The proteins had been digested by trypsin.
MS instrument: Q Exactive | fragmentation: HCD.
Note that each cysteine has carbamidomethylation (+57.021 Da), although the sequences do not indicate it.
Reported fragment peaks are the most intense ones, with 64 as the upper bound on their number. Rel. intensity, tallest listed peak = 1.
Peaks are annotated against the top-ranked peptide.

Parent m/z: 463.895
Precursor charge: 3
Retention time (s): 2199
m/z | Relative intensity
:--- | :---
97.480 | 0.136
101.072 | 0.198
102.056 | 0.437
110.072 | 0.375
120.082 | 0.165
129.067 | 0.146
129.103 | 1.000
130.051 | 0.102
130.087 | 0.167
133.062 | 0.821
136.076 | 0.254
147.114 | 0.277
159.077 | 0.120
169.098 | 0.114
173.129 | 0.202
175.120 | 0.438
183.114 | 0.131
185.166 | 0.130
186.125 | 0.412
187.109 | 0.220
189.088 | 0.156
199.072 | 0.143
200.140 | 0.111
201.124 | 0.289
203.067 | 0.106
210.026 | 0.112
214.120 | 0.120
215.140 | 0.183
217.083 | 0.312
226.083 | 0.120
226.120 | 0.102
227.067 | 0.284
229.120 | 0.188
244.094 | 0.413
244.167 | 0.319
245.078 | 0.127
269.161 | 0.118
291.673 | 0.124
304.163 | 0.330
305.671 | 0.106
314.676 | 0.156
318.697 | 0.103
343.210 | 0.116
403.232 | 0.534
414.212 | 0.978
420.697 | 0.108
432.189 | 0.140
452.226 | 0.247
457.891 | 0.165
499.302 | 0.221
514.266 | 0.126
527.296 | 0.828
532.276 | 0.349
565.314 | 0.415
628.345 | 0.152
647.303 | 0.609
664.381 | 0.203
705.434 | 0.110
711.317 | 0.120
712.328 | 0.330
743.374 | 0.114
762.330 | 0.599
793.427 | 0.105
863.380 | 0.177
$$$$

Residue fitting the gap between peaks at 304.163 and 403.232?
Observed difference: 99.069. Matching residue: valine (V). Residue mass: 99.068.

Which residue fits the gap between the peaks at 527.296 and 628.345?
Observed difference: 101.049. Matching residue: threonine (T). Residue mass: 101.048.

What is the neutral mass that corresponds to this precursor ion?
1388.663 Da, which is the difference m/z − 1.00728 multiplied by 3.

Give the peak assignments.
175.12 = y1 +R | 304.16 = y2 +E | 403.23 = y3 +V | 532.28 = y4 +E | 647.30 = y5 +D | 762.33 = y6 +D | 863.38 = y7 +T | 432.19 = y7^2+ | 414.21 = b4 | 527.30 = b5 +L | 628.35 = b6 +T | 314.68 = b6^2+ | 743.37 = b7 +D | 514.27 = y4-18 | 305.67 = b6-18^2+ | 420.70 = b8-18^2+ | 499.30 = a5 | 457.89 = p-18^3+ | 102.06 = imm E

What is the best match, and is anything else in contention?
RAGELTDDEVER (prob. 99%)